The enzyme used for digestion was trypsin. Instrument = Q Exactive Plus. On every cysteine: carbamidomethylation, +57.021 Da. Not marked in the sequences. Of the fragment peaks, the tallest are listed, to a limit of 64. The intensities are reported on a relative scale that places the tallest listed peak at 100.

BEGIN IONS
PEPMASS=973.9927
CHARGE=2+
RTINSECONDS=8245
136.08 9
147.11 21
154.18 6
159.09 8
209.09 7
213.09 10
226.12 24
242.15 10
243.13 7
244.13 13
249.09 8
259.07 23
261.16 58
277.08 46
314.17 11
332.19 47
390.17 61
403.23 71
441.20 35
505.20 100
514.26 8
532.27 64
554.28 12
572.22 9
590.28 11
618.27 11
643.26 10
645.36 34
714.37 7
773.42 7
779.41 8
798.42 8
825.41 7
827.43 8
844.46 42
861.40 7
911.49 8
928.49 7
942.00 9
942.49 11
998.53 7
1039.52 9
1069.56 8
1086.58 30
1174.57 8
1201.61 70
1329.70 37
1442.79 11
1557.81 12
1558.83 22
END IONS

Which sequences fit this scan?
M(ox)EIDLKDLEAQIEAANK (prob. 0.99)

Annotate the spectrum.
147.11 y(1); 213.09 b(2)-CH4SO; 242.15 internal-QI; 243.13 internal-EI; 244.13 y(2)-NH3; 249.09 a(2); 259.07 b(2)-H2O; 261.16 y(2); 277.08 b(2); 314.17 internal-LEA; 332.19 y(3); 390.17 b(3); 403.23 y(4); 441.20 b(4)-CH4SO; 505.20 b(4); 514.26 y(5)-H2O; 532.27 y(5); 554.28 b(5)-CH4SO; 590.28 a(5); 618.27 b(5); 645.36 y(6); 773.42 y(7); 779.41 y(14) 2+; 827.43 y(8)-NH3; 844.46 y(8); 861.40 b(7); 942.00 parent-CH4SO 2+; 942.49 parent-CH4SO 2+ isotope; 1069.56 y(10)-NH3; 1086.58 y(10); 1174.57 b(10); 1201.61 y(11); 1329.70 y(12); 1442.79 y(13); 1557.81 y(14)

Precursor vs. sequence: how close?
The expected m/z is 973.9906, making the error +2.2 ppm.

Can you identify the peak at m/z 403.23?
m/z 403.23 corresponds to y(4), i.e. the last 4 residues (AANK), charge 1+.

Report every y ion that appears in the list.
y1, y2, y3, y4, y5, y6, y7, y8, y10, y11, y12, y13 and y14.